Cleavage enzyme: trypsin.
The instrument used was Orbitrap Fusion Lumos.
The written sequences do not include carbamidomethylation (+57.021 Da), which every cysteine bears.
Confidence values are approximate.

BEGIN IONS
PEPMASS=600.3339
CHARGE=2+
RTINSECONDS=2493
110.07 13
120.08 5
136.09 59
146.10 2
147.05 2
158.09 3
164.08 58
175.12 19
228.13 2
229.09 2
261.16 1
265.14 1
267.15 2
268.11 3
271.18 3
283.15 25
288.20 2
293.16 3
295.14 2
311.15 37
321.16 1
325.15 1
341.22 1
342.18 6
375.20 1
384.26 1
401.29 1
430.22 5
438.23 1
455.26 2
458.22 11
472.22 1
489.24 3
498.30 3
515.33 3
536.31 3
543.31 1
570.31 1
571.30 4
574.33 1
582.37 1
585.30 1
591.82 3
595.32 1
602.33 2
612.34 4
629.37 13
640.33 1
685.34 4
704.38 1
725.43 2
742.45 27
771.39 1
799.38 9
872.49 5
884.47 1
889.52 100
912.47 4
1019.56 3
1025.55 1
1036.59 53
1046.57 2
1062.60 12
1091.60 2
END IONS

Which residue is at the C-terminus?
Residue: arginine (R).

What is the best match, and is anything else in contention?
1. (+26)-HFFINNLLR (confidence 85%)

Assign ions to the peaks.
mz,ion
889.52,y7
136.09,a1
164.08,b1
1036.59,y8
311.15,b2
742.45,y6
283.15,a2
175.12,y1
629.37,y5
110.07,H immonium
458.22,b3
799.38,b6
342.18,internal INN
430.22,a3
872.49,y7-NH3
120.08,F immonium
912.47,b7
571.30,b4
612.34,y5-NH3
685.34,b5
489.24,internal FINN
271.18,y2-NH3
591.82,precursor-NH3++
498.30,y4-NH3
515.33,y4
158.09,y1-NH3
1019.56,y8-NH3
288.20,y2
267.15,internal FF-CO
295.14,internal FF
455.26,internal INNL
228.13,internal IN
229.09,internal NN
725.43,y6-NH3
375.20,internal FIN
884.47,a7
543.31,a4
401.29,y3
261.16,internal FI
771.39,a6
341.22,internal NLL
384.26,y3-NH3
1025.55,b8

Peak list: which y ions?
y1, y2, y3, y4, y5, y6, y7 and y8.

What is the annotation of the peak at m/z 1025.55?
The ion observed at m/z 1025.55 is b8. It represents the first 8 residues (HFFINNLL), charge 1+.